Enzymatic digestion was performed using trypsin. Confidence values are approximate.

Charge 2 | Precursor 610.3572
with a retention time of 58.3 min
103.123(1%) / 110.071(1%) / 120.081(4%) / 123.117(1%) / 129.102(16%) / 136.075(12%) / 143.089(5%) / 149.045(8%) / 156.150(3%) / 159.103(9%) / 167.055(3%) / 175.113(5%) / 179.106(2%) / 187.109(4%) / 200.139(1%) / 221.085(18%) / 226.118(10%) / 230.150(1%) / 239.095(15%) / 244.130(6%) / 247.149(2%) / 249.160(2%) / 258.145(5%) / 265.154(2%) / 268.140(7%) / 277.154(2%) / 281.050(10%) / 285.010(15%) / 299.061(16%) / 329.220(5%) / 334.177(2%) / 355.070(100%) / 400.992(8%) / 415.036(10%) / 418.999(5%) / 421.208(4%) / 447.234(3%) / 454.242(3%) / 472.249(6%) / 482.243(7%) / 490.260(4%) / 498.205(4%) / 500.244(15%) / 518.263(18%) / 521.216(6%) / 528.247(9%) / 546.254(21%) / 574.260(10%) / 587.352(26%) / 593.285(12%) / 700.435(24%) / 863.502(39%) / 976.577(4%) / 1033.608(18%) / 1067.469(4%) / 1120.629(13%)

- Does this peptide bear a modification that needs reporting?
  The answer is no.

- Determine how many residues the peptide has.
  Length: 11 residues.

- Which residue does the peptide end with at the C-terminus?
  Arginine, written R.

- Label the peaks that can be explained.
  {"587.352": "y5", "700.435": "y6", "863.502": "y7", "976.577": "y8", "1033.608": "y9", "1120.629": "y10", "187.109": "b2", "244.130": "b3", "226.118": "b3-18", "258.145": "SGL internal", "334.177": "GLY internal", "421.208": "SGLY internal", "136.075": "Y immonium"}

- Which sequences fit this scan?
  VSGLYLGELLR [99%]

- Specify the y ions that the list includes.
  y5, y6, y7, y8, y9 and y10.